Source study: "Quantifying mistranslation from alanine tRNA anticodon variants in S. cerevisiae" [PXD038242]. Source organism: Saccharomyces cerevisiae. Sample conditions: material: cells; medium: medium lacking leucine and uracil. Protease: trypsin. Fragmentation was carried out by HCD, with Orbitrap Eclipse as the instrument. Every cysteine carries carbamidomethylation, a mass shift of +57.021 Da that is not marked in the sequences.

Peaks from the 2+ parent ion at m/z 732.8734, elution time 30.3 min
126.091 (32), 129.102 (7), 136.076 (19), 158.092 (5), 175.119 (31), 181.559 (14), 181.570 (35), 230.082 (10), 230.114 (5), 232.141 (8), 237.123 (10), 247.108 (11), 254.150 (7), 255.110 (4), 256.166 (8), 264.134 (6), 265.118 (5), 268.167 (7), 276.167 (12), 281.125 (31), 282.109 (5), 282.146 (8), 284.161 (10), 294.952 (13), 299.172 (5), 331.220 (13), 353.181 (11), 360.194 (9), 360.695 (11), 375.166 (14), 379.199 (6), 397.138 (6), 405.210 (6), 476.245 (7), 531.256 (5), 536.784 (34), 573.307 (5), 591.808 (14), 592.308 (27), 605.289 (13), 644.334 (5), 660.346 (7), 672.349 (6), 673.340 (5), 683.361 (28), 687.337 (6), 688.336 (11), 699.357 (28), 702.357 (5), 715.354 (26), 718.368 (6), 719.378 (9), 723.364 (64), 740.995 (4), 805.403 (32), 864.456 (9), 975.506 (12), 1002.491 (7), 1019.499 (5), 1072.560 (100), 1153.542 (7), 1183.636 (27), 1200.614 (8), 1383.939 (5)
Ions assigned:
- 175.119: y1 +R
- 276.167: y2 +T
- 405.210: y3 +E
- 476.245: y4 +A
- 605.289: y5 +E
- 718.368: y6 +I
- 805.403: y7 +S
- 975.506: y8 +K(ac)
- 1072.560: y9 +P
- 536.784: y9^2
- 1200.614: y10 +Q
- 265.118: b2 +YT
- 660.346: b5 +QPK(ac)
- 158.092: y1-NH3
- 591.808: y10-H2O^2
- 592.308: y10-NH3^2
- 247.108: b2-H2O
- 375.166: b3-H2O
- 237.123: a2
- 230.114: internal-TQ
- 268.167: internal-PK(ac)
- 126.091: imm(K(ac)-NH3)
- 136.076: imm(Y)
Candidate: YTQPK(ac)SIEAETR
Confidence in the match: 99%
Modifications: acetylation on K5
Chemical formula: C63H101N17O23
Monoisotopic mass: 1463.7256 Da
Precursor neutral mass: 1463.732 Da
Residues the ladder does not order: Y1-T2